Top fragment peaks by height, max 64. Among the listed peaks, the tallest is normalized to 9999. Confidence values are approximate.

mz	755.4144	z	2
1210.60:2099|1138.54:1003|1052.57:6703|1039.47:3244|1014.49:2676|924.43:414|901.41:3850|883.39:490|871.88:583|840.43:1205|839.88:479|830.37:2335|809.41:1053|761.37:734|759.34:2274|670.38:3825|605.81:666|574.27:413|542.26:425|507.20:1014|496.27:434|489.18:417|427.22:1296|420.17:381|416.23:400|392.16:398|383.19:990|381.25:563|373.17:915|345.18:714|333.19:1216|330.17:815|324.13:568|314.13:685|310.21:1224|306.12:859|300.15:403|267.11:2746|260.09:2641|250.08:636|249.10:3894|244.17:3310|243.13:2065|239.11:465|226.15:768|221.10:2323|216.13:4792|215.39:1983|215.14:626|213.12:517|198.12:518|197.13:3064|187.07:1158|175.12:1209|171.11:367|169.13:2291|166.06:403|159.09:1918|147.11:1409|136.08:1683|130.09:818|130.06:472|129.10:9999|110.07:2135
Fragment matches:
| m/z | ion |
|---|---|
| 147.11 | y1+ +K |
| 244.17 | y2+ +P |
| 670.38 | y6+ |
| 1052.57 | y10+ |
| 215.14 | b2+ +TI |
| 330.17 | b3+ +S(+27.99) |
| 129.10 | y1-H2O+ |
| 130.09 | y1-NH3+ |
| 226.15 | y2-H2O+ |
| 197.13 | b2-H2O+ |
| 314.13 | internal-PSE |
| 383.19 | internal-PVAD |
| 427.22 | internal-PSEL |
Best hit: TIS(+27.99)KPVADPSELPK [25%] / T(+27.99)ISKPVADPSELPK [10%] / other [65%]
Observed mass: 1508.814 Da

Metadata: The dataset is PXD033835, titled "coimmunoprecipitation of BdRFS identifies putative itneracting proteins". The sample under study is from Brachypodium distachyon. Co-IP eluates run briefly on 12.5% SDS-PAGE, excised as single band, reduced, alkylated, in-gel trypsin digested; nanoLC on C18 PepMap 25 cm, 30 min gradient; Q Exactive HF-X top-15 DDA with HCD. Experimental condition: material: leaf; health: healthy; extract: co-immunoprecipitation eluate, in-gel trypsin digest. The protein sample was treated with trypsin for digestion. Fragment peaks have been charge-reduced to 1+ wherever their charge could be determined.